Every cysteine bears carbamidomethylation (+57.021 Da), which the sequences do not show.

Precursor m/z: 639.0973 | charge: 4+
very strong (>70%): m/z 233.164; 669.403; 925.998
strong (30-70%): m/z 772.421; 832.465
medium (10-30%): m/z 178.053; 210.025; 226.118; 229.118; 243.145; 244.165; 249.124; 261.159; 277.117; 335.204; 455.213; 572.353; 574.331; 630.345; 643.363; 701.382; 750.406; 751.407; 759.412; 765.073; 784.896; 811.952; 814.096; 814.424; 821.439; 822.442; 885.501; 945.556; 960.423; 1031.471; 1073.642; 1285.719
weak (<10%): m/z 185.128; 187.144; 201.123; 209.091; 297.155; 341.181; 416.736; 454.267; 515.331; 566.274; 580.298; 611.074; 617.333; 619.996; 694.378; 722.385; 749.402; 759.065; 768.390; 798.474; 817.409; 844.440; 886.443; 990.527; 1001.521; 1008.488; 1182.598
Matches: {"IFEANKPMLSHPDKIYPGQVLR": 0.99}
Chemical formula: C117H185N31O31S
Error: +1.1 ppm
Bonds covered: 11 of 21
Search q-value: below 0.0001
Measured neutral mass: 2552.360 Da
Stretches of unproven order: E3-K6, P7-M8, L9-H11, P12-D13, Q19-R22
Marked peaks: 201.123 internal LS, 233.164 a2, 243.145 b2-H2O, 249.124 internal FE-CO, 261.159 b2, 277.117 internal FE, 335.204 y6^2+, 341.181 internal PDK, 416.736 y7^2+, 454.267 internal PDKI, 515.331 y4, 566.274 internal PMLSH, 572.353 y5, 643.363 y11^2+, 669.403 y6, 765.073 y20^3+, 811.952 y14^2+, 814.096 y21^3+, 814.424 y21^3+ isotope, 832.465 y7, 925.998 y16^2+, 945.556 y8, 1073.642 y9, 1285.719 y11

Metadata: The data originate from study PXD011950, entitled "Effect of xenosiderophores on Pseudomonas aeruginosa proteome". This sample is of Pseudomonas aeruginosa PAO1 origin. Sample conditions: strain: PAO1; material: cell lysate; medium: iron-starvation medium. The peptides result from digestion with trypsin. Spectra were acquired on Q Exactive.